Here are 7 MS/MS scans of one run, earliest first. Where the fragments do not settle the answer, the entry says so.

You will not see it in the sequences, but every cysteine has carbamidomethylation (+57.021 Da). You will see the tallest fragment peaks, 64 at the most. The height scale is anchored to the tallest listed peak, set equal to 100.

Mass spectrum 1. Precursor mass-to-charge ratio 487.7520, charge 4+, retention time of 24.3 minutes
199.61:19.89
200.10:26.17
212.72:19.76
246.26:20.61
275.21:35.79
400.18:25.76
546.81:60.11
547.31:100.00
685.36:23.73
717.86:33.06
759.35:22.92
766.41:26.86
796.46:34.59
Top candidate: AAGAEPSGNTPAQHAAEIKK, probable
Calculated mass: 1946.9810 Da
Precursor error: -1.1 ppm
Protein's organism: Cupriavidus metallidurans
Fragment assignments:
- y2 +KK, 275.21
- y7, 796.46
- y10++ +PAQ, 546.81
- b3 +AAG, 200.10
- b5 +AE, 400.18
- y14-NH3++, 717.86
- y15-NH3++, 766.41

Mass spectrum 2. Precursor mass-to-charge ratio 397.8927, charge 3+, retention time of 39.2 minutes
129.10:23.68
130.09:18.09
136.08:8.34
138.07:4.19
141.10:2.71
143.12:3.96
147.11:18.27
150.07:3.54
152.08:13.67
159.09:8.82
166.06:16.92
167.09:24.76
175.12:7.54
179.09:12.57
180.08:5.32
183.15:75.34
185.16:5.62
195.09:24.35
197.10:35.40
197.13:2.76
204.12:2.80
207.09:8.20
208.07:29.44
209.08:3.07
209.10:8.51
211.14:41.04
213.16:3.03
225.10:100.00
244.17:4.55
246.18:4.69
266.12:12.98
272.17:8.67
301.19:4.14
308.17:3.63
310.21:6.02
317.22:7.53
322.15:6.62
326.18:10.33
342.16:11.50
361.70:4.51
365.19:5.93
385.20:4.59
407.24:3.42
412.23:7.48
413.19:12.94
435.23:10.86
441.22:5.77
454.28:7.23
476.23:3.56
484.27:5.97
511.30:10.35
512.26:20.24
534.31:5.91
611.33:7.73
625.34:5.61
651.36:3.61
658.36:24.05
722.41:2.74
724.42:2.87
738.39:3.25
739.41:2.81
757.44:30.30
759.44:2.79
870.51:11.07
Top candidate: SHPIVFGHAVK, confident
Calculated mass: 1190.6560 Da
Precursor error: +0.2 ppm
Protein's organism: Cupriavidus metallidurans
Fragment assignments:
- y1 +K, 147.11
- y2 +V, 246.18
- y3 +A, 317.22
- y4 +H, 454.28
- y5 +G, 511.30
- y6 +F, 658.36
- y7 +V, 757.44
- y8 +I, 870.51
- b2 +SH, 225.10
- b3 +P, 322.15
- b4 +I, 435.23
- b5 +V, 534.31
- b7 +FG, 738.39
- y1-H2O, 129.10
- y1-NH3, 130.09
- b2-H2O, 207.09
- a2, 197.10
- a4, 407.24
- GHA internal, 266.12
- HAV internal, 308.17
- PIV internal, 310.21
- FGH internal, 342.16
- GHAV internal, 365.19
- VFGH internal, 441.22
- PIVFGH internal, 651.36

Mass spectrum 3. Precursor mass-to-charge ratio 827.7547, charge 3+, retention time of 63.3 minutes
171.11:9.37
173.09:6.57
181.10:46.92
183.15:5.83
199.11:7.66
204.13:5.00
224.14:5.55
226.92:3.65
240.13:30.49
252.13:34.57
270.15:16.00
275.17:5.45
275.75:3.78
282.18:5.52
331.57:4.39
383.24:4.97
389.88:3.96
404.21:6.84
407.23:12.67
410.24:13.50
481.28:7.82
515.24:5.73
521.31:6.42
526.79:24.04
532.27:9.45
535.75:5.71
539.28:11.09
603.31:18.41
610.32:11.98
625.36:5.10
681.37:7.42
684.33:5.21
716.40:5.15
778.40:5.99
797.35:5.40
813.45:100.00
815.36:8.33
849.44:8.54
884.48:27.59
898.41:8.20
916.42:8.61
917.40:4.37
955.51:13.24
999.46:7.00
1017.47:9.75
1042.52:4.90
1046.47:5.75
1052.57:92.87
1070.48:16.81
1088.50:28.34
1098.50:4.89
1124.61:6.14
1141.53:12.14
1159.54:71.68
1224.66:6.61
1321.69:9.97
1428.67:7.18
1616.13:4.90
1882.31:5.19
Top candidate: LSSATSHMTTAAPTAPAAPLAQEAGK at M+1, confident
Calculated mass: 2479.2377 Da
Protein's organism: Cupriavidus metallidurans
Fragment assignments:
- y2 +GK, 204.13
- y3 +A, 275.17
- y4 +E, 404.21
- y5 +Q, 532.27
- y6 +A, 603.31
- y7 +L, 716.40
- y8 +P, 813.45
- y8++, 407.23
- y9 +A, 884.48
- y10 +A, 955.51
- y11 +P, 1052.57
- y11++, 526.79
- y13 +TA, 1224.66
- b7, 684.33
- b8 +M, 815.36
- b9 +T, 916.42
- b10 +T, 1017.47
- b11 +A, 1088.50
- b12 +A, 1159.54
- b15 +PTA, 1428.67
- y5-NH3, 515.24
- b3-H2O, 270.15
- b8-H2O, 797.35
- b9-H2O, 898.41
- b10-H2O, 999.46
- b11-H2O, 1070.48
- b11-H2O++, 535.75
- b12-H2O, 1141.53
- PT-CO internal, 171.11
- AT internal, 173.09
- PT-H2O internal, 181.10
- PT internal, 199.11
- AAP internal, 240.13
- APL internal, 282.18
- PLAQ internal, 410.24
- PAAPLA internal, 521.31
- PLAQE internal, 539.28
- PLAQEA internal, 610.32

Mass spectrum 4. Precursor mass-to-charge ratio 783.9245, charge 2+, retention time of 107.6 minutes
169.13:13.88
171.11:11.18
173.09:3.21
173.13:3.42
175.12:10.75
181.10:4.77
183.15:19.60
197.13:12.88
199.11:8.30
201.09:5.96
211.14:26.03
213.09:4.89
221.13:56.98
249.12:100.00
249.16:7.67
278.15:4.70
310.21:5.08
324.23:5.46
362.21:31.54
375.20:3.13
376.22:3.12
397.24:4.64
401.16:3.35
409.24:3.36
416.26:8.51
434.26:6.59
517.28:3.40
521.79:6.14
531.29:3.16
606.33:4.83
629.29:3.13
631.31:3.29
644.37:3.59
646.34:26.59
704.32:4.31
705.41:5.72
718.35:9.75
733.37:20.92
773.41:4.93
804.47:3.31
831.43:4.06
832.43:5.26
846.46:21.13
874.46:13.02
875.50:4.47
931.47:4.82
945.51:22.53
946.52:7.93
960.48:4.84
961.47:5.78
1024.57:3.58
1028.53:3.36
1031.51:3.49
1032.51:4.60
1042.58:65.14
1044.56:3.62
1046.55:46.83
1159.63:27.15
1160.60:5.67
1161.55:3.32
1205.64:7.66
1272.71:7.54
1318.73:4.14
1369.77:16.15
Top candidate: TFLYPVLSPDSTVK, confident
Calculated mass: 1565.8341 Da
Precursor error: +0.2 ppm
Protein's organism: Cupriavidus metallidurans
Fragment assignments:
- y4, 434.26
- y6 +PD, 646.34
- y7 +S, 733.37
- y8 +L, 846.46
- y10 +PV, 1042.58
- y10++, 521.79
- y11 +Y, 1205.64
- y12 +L, 1318.73
- b2 +TF, 249.12
- b3 +L, 362.21
- y10-H2O, 1024.57
- a2, 221.13
- PV-CO internal, 169.13
- PV internal, 197.13
- PD internal, 213.09
- PVL internal, 310.21
- PVLS internal, 397.24
- PDST internal, 401.16

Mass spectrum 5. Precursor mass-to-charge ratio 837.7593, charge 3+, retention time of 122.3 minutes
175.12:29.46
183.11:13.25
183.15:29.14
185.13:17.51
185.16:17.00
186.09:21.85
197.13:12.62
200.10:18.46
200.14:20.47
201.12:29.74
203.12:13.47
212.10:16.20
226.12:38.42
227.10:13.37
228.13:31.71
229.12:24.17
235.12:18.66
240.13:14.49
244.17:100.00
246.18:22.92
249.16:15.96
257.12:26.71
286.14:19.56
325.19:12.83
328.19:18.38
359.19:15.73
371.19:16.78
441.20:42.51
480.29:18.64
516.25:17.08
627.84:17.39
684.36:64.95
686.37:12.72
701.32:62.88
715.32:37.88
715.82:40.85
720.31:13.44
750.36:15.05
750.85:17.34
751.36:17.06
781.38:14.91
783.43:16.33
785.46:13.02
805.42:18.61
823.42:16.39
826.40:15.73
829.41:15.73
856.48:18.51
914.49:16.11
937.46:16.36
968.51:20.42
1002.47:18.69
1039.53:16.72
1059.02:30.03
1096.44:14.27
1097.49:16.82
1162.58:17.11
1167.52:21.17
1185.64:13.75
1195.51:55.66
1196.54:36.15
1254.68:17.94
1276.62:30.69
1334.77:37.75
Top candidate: LSEYAVYN(deam)GVVYLAGQVPEVDPK, likely
Fragment assignments:
- y2 +PK, 244.17
- y3 +D, 359.19
- y6 +PEV, 684.36
- y7 +V, 783.43
- y9 +GQ, 968.51
- y10 +A, 1039.53
- b2 +LS, 201.12
- b7, 826.40
- b2-H2O, 183.11

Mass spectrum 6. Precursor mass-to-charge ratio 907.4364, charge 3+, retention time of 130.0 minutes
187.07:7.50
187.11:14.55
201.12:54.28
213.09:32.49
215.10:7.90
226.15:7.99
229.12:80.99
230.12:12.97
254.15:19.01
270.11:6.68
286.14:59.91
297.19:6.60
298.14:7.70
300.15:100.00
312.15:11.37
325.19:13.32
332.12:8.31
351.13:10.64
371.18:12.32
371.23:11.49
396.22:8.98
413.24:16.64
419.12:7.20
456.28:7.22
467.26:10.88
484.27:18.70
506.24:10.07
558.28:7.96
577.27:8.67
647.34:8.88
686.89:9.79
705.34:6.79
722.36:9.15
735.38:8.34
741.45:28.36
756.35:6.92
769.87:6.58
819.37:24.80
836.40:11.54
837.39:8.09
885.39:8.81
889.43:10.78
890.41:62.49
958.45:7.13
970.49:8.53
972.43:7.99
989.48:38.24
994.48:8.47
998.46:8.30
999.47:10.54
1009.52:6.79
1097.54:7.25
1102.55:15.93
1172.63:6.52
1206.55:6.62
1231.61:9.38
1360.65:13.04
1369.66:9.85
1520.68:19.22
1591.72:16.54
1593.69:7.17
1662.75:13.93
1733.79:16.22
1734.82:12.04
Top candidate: unidentified

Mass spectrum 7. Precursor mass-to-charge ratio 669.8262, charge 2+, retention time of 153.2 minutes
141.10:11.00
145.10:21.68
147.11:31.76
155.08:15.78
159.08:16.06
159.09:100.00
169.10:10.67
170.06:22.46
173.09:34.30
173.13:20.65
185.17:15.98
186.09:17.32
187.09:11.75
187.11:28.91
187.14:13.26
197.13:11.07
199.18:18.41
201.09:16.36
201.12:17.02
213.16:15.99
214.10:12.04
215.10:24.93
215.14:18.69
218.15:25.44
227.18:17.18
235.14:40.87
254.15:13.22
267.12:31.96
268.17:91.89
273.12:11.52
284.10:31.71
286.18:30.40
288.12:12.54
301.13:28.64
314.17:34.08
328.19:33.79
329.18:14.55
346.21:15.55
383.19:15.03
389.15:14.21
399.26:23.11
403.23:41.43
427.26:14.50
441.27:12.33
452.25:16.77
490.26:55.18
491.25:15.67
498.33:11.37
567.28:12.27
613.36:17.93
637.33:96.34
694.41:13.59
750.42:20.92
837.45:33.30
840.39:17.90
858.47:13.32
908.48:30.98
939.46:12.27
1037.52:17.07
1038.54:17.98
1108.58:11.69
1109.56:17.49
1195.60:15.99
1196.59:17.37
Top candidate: WNVVSWDFASK, probable
Calculated mass: 1337.6404 Da
Precursor error: -1.9 ppm
Protein's organism: Cupriavidus metallidurans
Fragment assignments:
- y1 +K, 147.11
- y4 +FAS, 452.25
- y5 +D, 567.28
- y7 +SW, 840.39
- y8 +V, 939.46
- y9 +V, 1038.54
- b2 +WN, 301.13
- b2-NH3, 284.10
- Imm-W, 159.09

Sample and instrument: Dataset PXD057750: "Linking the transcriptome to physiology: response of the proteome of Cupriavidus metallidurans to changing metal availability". The sample was obtained from Cupriavidus metallidurans CH34. The sample: medium: Tris-buffered mineral salt medium with sodium gluconate. Cleaved with trypsin. Peptides were fragmented with HCD and the spectra were recorded on Orbitrap Exploris 480.